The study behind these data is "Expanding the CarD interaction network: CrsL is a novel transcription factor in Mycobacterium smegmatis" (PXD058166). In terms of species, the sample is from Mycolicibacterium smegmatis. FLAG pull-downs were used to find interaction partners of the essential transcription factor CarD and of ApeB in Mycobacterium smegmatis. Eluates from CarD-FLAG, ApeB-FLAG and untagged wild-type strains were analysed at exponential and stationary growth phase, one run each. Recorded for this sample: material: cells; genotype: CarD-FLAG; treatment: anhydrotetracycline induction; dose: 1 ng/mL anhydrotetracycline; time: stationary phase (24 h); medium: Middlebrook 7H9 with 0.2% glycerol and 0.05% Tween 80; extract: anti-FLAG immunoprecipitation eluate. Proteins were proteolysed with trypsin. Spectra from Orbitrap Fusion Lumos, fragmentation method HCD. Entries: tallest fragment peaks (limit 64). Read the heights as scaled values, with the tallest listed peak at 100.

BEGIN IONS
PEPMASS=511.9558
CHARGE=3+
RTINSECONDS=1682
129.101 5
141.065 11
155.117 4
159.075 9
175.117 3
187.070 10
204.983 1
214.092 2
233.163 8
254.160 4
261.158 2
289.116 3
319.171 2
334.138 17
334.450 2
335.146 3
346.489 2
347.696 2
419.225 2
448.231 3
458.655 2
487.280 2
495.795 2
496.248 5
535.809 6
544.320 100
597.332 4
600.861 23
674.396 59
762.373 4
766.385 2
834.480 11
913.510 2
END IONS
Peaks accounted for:
mz,ion
175.117,y1
496.248,y4
834.480,y7
495.795,y8++
544.320,y9++
600.861,y10++
674.396,y11++
187.070,b2
334.138,b3
487.280,y8-NH3++
535.809,y9-NH3++
159.075,a2
233.163,int FI-CO
254.160,int PR
261.158,int FI
ID: GEFIPRPIKSSFR (confident, 99%)
Modifications: none
Calculated mass: 1532.8463 Da
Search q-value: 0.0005
Protein: DNA-directed RNA polymerase subunit beta' (rpoC, A0QS66)
Taxon: Mycolicibacterium smegmatis
Observed mass: 1532.846 Da
Residues whose order the peaks leave open: G1-E2, P7-K9, S10-F12